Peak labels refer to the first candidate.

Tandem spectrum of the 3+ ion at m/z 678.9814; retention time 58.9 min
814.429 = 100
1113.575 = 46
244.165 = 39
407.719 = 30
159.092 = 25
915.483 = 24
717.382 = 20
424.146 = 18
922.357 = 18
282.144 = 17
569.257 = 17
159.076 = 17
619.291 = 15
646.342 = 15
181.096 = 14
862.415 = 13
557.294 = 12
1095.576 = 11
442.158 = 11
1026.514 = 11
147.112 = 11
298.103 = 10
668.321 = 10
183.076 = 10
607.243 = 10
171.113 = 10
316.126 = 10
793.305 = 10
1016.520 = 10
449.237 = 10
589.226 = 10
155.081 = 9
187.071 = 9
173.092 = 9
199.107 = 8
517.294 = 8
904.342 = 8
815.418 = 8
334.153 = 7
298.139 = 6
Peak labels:
m/z 147.112: y1 +K
m/z 517.294: y5
m/z 646.342: y6 +E
m/z 717.382: y7 +A
m/z 814.429: y8 +P
m/z 407.719: y8(2+)
m/z 915.483: y9 +T
m/z 1016.520: y10 +T
m/z 1113.575: y11 +P
m/z 557.294: y11(2+)
m/z 607.243: b6
m/z 793.305: b7 +W
m/z 922.357: b8 +E
m/z 449.237: y9-H2O(2+)
m/z 1095.576: y11-H2O
m/z 183.076: b2-H2O
m/z 298.103: b3-H2O
m/z 442.158: b5-H2O
m/z 589.226: b6-H2O
m/z 904.342: b8-H2O
m/z 173.092: a2
m/z 159.076: int. AD-CO
m/z 171.113: int. AV
m/z 181.096: int. PT-H2O
m/z 187.071: int. AD
m/z 199.107: int. PT
m/z 298.139: int. PAE
m/z 334.153: int. FW
m/z 569.257: int. PAEAEA
m/z 159.092: Imm-W
Rank 1: EADSGFWEPTTPAEAEAVK, high
Precursor error: +0.3 ppm; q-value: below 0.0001

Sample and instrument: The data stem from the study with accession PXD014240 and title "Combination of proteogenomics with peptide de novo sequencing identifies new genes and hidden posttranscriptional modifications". Source organism: Sordaria macrospora. Sample conditions: strain: R19027 (wild type); genotype: wild type; genome: PRJNA391581; material: mycelium; time: 7 days; medium: BMM liquid medium; method: trypsin digestion, pH 8. Protease used: trypsin.